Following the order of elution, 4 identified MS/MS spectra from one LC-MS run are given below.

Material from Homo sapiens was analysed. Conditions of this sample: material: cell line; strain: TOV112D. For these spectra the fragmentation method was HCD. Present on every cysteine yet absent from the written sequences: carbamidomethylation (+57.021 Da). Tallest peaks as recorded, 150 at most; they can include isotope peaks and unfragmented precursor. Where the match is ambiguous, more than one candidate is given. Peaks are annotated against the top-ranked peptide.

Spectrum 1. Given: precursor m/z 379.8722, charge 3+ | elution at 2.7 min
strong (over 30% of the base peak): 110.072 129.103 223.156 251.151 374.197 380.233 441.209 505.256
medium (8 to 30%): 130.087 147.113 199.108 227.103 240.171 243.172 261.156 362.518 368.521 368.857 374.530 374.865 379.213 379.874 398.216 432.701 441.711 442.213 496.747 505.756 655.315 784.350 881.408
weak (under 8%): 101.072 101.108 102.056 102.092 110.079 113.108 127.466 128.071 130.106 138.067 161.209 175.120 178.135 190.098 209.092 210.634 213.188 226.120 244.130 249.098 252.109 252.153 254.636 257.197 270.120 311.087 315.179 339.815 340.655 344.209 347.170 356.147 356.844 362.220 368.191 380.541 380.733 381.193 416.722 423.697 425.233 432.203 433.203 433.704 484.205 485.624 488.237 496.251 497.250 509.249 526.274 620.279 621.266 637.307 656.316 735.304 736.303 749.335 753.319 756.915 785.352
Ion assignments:
* 129.10 = b2²⁺
* 441.21 = y7²⁺
* 110.07 = Imm-H
* 374.20 = parent-NH3³⁺
* 505.26 = y8²⁺
* 441.71 = y7²⁺ M+1
* 374.53 = parent-NH3³⁺ M+1
* 227.10 = int PE
* 199.11 = int PE-CO
* 379.87 = parent³⁺
* 496.75 = y8-NH3²⁺
* 432.70 = y7-NH3²⁺
* 261.16 = y2
* 784.35 = y6
* 130.09 = y1-NH3
* 147.11 = y1
* 655.32 = y5
* 374.87 = parent-NH3³⁺ M+2
* 398.22 = y3
* 240.17 = b2-NH3
* 442.21 = y7²⁺ M+2
* 881.41 = y7
* 505.76 = y8²⁺ M+1
* 101.11 = a1
* 356.15 = int PEE
* 621.27 = int PEEQH
* 432.20 = y7-H2O²⁺
* 102.06 = Imm-E
* 252.11 = int HN
* 656.32 = y5 M+1
* 433.20 = y7-NH3²⁺ M+1
* 735.30 = int PEEQHN
* 209.09 = int PE-H2O
* 736.30 = int PEEQHN M+1
* 497.25 = y8-NH3²⁺ M+1
* 484.21 = int PEEQ
* 526.27 = y4
* 496.25 = b8²⁺
* 257.20 = b2
* 509.25 = y4-NH3
* 637.31 = y5-H2O
* 785.35 = y6 M+1
* 244.13 = y2-NH3
* 433.70 = y7-NH3²⁺ M+2
* 101.07 = Imm-Q
Interpretation: KKPEEQHNK
Probability correct: 0.99

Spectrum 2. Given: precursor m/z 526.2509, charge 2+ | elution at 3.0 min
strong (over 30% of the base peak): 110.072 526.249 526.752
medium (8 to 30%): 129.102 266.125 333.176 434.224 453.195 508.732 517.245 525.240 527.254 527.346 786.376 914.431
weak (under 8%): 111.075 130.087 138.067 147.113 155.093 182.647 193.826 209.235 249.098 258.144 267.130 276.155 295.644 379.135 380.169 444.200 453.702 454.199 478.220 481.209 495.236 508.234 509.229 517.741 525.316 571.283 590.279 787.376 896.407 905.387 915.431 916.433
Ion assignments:
* 526.25 = parent²⁺
* 110.07 = Imm-H
* 526.75 = parent²⁺ M+1
* 517.25 = parent-H2O²⁺
* 527.25 = parent²⁺ M+2
* 266.13 = b2
* 786.38 = y7
* 453.20 = b8²⁺
* 434.22 = y4
* 914.43 = y8
* 333.18 = y3
* 129.10 = y1-H2O
* 147.11 = y1
* 915.43 = y8 M+1
* 249.10 = b2-NH3
* 130.09 = y1-NH3
* 905.39 = b8
* 787.38 = y7 M+1
* 111.08 = Imm-H M+1
* 276.16 = y2
* 916.43 = y8 M+2
* 267.13 = b2 M+1
* 571.28 = y5
* 380.17 = b3
* 481.21 = b4
* 258.14 = y2-H2O
Interpretation: HQNTHTGEK
Probability correct: 0.99

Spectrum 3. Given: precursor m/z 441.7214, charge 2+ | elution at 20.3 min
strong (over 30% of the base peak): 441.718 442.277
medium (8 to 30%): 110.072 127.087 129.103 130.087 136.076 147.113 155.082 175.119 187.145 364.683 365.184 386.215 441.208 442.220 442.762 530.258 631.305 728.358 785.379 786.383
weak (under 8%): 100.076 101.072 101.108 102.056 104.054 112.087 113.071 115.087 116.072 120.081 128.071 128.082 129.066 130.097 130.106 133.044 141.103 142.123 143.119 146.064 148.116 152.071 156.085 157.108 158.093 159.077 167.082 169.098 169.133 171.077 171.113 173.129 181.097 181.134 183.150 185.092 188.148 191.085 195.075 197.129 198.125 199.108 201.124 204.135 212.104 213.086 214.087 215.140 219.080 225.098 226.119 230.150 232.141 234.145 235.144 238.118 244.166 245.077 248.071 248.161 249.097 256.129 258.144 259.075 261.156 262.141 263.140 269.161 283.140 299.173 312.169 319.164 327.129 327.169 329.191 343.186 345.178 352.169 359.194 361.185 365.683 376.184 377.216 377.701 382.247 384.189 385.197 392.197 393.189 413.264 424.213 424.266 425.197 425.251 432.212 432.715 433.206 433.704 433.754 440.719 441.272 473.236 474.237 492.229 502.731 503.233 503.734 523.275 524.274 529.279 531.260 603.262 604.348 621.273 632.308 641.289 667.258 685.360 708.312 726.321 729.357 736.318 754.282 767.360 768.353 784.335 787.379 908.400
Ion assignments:
* 441.72 = parent²⁺
* 785.38 = y9
* 129.10 = y1-H2O
* 442.22 = parent²⁺ M+1
* 364.68 = y8²⁺
* 155.08 = b2
* 147.11 = y1
* 530.26 = y6
* 728.36 = y8
* 130.09 = y1-NH3
* 127.09 = a2
* 786.38 = y9 M+1
* 631.31 = y7
* 365.18 = y8²⁺ M+1
* 473.24 = y5
* 433.21 = parent-NH3²⁺
* 262.14 = y2
* 729.36 = y8 M+1
* 531.26 = y6 M+1
* 319.16 = y3
* 632.31 = y7 M+1
* 433.70 = parent-NH3²⁺ M+1
* 256.13 = int GPT
* 432.72 = parent-H2O²⁺
* 393.19 = y9²⁺
* 376.18 = y4
* 101.11 = Imm-K
* 212.10 = int GPG
* 130.11 = y1-H2O M+1
* 768.35 = y9-NH3
* 238.12 = int GPT-H2O
* 392.20 = b5-H2O
* 474.24 = y5 M+1
* 156.09 = b2 M+1
* 384.19 = y9-H2O²⁺
* 365.68 = y8²⁺ M+2
* 148.12 = y1 M+1
* 327.13 = int PGGD
Interpretation: PGPTGPGGDK
Probability correct: 0.99

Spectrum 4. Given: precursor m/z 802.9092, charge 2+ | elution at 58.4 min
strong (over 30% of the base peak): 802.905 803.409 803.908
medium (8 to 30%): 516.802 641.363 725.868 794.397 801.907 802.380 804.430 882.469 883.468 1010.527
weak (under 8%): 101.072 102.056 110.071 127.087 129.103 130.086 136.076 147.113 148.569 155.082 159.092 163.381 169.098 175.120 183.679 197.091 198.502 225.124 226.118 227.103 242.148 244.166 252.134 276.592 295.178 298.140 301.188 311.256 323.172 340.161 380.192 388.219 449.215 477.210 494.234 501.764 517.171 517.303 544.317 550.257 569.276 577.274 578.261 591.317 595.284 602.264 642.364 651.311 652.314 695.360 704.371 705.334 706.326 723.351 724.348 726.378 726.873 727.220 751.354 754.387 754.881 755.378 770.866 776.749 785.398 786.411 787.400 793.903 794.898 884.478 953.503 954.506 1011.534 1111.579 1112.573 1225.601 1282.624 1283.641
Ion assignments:
* 802.91 = parent²⁺
* 803.41 = parent²⁺ M+1
* 803.91 = parent²⁺ M+2
* 882.47 = y10
* 883.47 = y10 M+1
* 794.40 = parent-NH3²⁺
* 641.36 = y7
* 725.87 = y17²⁺
* 1010.53 = y12
* 794.90 = parent-NH3²⁺ M+1
* 388.22 = y4
* 244.17 = y2
* 323.17 = b4
* 793.90 = parent-H2O²⁺
* 155.08 = b2
* 1111.58 = y13
* 129.10 = y1-H2O
* 301.19 = y3
* 477.21 = b6-NH3
* 1011.53 = y12 M+1
* 884.48 = y10 M+2
* 380.19 = b5
* 226.12 = int GPA
* 147.11 = y1
* 953.50 = y11
* 1112.57 = y13 M+1
* 340.16 = int PAGN
* 494.23 = b6
* 578.26 = b7-NH3
* 252.13 = b3
* 295.18 = a4
* 169.10 = int PA
* 642.36 = y7 M+1
* 705.33 = b9-H2O
* 130.09 = y1-NH3
* 954.51 = y11 M+1
* 127.09 = a2
* 595.28 = b7
* 577.27 = b7-H2O
Interpretation: PGPAGNTGAPGSPGVSGPK
Probability correct: 0.99